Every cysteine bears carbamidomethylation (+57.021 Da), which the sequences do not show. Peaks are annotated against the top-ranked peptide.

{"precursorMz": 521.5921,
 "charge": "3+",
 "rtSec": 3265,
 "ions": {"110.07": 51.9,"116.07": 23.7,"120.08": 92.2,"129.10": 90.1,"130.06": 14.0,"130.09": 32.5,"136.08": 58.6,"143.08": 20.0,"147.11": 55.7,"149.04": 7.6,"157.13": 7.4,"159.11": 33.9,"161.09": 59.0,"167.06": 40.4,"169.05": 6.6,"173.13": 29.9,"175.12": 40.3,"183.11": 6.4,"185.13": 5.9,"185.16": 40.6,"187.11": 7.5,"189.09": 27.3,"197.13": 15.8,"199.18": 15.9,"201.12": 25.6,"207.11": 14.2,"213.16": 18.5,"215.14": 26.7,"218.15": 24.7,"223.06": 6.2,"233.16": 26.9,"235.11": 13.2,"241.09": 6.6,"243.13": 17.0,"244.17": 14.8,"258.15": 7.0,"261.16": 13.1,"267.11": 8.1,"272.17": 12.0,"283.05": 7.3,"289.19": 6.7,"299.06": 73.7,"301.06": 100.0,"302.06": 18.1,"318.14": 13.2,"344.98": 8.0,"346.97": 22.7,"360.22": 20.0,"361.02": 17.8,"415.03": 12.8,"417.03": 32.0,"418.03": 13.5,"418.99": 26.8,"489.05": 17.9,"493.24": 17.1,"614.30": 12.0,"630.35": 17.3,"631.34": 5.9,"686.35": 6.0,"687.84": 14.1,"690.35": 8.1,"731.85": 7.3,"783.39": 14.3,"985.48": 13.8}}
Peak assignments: 147.11 y1 +K; 218.15 y2 +A; 289.19 y3 +A; 360.22 y4 +A; 630.35 y7 +NGV; 985.48 y9 +HW(+31.99); 493.24 y9²⁺; 687.84 y12²⁺ +FLE; 189.09 b2 +TS; 129.10 y1-H2O; 130.09 y1-NH3; 201.12 y2-NH3; 318.14 b3-H2O; 161.09 a2; 110.07 imm H; 120.08 imm F
Proposed sequence: TSFLEHW(+31.99)NGVAAAK
Chance of being right: 90%
Formula: C70H103N19O22; Matched intensity: 37%; Bond coverage: 7 of 13; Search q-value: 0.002; From protein: Probable enoyl-CoA hydratase, mitochondrial (A0A7M7PYG9); Position in protein: 117-130; Taxon: Nasonia vitripennis; Residues whose order the peaks leave open: T1-S2, F3-E5, H6-W7, N8-V10

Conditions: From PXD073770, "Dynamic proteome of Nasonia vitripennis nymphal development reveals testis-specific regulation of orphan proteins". In terms of species, the sample is from Nasonia vitripennis. Enzyme used for proteolysis: trypsin. The mass spectrometer was Q Exactive HF.